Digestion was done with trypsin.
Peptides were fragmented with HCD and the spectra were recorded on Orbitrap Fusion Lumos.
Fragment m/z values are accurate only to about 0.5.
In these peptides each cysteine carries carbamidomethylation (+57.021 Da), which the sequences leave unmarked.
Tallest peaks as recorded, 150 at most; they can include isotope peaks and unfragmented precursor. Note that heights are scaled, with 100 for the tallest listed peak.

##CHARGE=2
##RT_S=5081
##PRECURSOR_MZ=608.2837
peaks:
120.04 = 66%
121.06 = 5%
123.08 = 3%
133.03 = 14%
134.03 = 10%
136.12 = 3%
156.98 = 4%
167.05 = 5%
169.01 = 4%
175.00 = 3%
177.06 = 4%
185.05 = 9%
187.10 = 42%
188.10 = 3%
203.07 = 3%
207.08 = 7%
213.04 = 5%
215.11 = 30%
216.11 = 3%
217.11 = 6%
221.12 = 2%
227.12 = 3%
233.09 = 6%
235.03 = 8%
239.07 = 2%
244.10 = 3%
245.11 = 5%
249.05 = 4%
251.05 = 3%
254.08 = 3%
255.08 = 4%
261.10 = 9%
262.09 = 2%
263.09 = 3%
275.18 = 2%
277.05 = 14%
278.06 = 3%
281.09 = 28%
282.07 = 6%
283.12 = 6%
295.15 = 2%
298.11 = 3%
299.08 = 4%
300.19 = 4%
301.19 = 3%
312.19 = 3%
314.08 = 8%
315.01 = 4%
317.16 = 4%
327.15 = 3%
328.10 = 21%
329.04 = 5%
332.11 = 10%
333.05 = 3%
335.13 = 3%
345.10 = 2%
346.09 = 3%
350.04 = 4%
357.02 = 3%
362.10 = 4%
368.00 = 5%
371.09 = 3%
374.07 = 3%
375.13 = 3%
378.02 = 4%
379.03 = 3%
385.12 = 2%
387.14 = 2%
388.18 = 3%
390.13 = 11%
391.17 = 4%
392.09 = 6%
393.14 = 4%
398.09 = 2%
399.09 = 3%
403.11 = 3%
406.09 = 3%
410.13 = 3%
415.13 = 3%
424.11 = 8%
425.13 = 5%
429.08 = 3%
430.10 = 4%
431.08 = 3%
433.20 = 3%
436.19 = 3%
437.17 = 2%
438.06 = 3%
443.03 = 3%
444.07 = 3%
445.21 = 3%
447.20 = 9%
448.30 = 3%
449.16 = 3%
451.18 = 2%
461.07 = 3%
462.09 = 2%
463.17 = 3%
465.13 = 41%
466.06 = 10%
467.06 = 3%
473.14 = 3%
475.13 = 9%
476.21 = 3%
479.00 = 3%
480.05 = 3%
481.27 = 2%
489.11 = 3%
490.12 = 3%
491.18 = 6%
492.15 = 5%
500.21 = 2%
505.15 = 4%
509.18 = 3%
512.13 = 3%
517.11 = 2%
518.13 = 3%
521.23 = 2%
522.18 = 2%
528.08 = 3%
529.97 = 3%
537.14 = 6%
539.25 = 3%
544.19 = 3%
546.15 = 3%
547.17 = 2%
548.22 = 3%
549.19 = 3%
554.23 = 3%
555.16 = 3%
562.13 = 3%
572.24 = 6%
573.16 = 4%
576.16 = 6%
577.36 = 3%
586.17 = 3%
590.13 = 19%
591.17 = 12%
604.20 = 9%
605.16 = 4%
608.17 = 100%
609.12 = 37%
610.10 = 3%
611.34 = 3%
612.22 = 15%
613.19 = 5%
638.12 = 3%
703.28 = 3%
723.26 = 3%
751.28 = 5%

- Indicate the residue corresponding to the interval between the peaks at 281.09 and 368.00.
  Subtraction gives 86.91, which matches the residue mass of serine (S) (87.03).

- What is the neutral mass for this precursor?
  Applying (m/z − 1.00728) × 2 yields 1214.553 Da.

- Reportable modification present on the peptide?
  No reportable modification.

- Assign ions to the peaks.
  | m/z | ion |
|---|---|
| 120.04 | imm. F |
| 134.03 | y1 |
| 187.10 | a2 |
| 215.11 | b2 |
| 281.09 | y2 |
| 300.19 | a3 |
| 328.10 | b3 |
| 368.00 | y3 |
| 447.20 | a4 |
| 465.13 | y4 |
| 466.06 | y4 13C |
| 475.13 | b4 |
| 476.21 | b4 13C |
| 604.20 | b5 |
| 605.16 | b5 13C |
| 612.22 | y5 |
| 613.19 | y5 13C |
| 751.28 | b6 |

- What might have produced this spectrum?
  DVIFEFPSFD 99%

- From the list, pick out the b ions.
  b2, b3, b4, b5 and b6.